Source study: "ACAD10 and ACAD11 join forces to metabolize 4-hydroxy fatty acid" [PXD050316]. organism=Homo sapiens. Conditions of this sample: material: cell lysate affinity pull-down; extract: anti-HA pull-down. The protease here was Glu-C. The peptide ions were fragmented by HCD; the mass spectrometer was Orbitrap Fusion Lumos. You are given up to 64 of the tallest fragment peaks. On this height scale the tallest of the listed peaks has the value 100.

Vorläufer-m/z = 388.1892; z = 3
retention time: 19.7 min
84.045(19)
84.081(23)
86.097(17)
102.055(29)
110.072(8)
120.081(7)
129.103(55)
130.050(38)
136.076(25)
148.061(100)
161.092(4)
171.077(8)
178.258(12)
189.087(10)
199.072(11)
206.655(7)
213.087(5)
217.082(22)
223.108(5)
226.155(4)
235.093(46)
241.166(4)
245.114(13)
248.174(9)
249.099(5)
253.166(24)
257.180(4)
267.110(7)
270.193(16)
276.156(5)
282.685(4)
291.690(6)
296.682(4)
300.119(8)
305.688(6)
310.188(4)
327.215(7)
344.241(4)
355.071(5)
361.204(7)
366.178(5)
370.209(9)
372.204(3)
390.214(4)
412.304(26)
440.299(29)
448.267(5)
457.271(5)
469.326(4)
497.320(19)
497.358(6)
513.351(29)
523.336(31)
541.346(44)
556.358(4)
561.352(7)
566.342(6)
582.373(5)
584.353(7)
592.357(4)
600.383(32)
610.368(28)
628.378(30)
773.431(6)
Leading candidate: KNFYVEHPE (high)
Chemical formula: C54H75N13O16
Calculated monoisotopic mass: 1161.5455 Da
Share of listed intensity explained: 29%
Protein match: Probable ATP-dependent RNA helicase DDX17 (DDX17, Q92841)
Protein positions: 132-140
Order taken from the database: K1-F3, Y4-H7
Peak identities:
84.045(19) immonium E-H2O
84.081(23) immonium K-NH3
86.097(17) ?
102.055(29) immonium E
110.072(8) immonium H
120.081(7) immonium F
129.103(55) ?
130.050(38) y1-H2O
136.076(25) immonium Y
148.061(100) y1
161.092(4) ?
171.077(8) ?
178.258(12) ?
189.087(10) ?
199.072(11) ?
206.655(7) ?
213.087(5) ?
217.082(22) ?
223.108(5) ?
226.155(4) ?
235.093(46) ?
241.166(4) ?
245.114(13) y2
248.174(9) ?
249.099(5) ?
253.166(24) ?
257.180(4) ?
267.110(7) ?
270.193(16) ?
276.156(5) ?
282.685(4) ?
291.690(6) ?
296.682(4) ?
300.119(8) ?
305.688(6) ?
310.188(4) ?
327.215(7) ?
344.241(4) ?
355.071(5) ?
361.204(7) ?
366.178(5) int VEH
370.209(9) ?
372.204(3) b3-H2O
390.214(4) b3
412.304(26) ?
440.299(29) ?
448.267(5) ?
457.271(5) ?
469.326(4) ?
497.320(19) ?
497.358(6) ?
513.351(29) ?
523.336(31) ?
541.346(44) ?
556.358(4) ?
561.352(7) ?
566.342(6) ?
582.373(5) ?
584.353(7) ?
592.357(4) ?
600.383(32) ?
610.368(28) ?
628.378(30) ?
773.431(6) ?